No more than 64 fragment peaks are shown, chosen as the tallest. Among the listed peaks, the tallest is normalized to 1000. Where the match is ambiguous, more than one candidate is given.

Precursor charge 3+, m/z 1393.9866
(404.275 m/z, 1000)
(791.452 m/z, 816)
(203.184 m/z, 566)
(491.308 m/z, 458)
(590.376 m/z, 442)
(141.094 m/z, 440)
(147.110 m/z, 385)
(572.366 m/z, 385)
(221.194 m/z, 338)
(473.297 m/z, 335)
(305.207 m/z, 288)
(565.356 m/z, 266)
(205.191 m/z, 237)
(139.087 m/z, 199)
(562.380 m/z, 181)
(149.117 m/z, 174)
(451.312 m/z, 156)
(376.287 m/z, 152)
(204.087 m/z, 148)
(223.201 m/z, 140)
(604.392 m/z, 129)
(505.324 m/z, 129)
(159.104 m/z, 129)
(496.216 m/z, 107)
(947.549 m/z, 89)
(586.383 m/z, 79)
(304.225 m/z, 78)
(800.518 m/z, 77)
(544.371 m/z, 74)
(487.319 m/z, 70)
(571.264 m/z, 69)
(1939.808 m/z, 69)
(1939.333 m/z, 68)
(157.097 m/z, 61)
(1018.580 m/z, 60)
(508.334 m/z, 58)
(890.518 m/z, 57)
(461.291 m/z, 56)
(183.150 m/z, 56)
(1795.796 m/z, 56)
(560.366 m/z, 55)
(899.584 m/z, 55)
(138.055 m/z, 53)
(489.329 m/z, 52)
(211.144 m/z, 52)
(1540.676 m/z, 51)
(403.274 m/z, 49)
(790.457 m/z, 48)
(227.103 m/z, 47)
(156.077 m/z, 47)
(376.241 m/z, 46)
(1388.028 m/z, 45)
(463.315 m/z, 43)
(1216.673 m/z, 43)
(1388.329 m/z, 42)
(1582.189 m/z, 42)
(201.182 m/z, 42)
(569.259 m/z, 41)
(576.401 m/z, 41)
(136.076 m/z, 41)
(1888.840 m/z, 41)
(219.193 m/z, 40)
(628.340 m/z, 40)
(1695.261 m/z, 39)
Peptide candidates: {"(+304.21)-VTVPIVSDDECRDAYGQSDIEDSM(+15.99)ICAGVPEGGK(+304.21)": "moderate", "(+304.21)-VTVP(+15.99)IVSDDECRDAYGQSDIEDSMICAGVPEGGK(+304.21)": "very weak"}
The peaks do not settle the modification site.
Annotation for the leading candidate:
136.076 → imm Y
376.287 → a1
404.275 → b1
451.312 → y1
487.319 → b2-H2O
491.308 → y2-NH3
505.324 → b2
508.334 → y2
565.356 → y3
576.401 → a3
586.383 → b3-H2O
604.392 → b3
791.452 → y5
890.518 → y6
947.549 → y7
1018.580 → y8
1216.673 → y10-H2O
1388.329 → p-NH3+++
1582.189 → y27-NH3++
1695.261 → b29++
1888.840 → y33++

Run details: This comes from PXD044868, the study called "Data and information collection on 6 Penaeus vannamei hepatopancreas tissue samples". Sample from Penaeus vannamei. Recorded for this sample: material: hepatopancreas; treatment: white spot syndrome virus infection; time: 12 h post infection. Proteolysis was carried out with trypsin. MS/MS acquired on Q Exactive HF.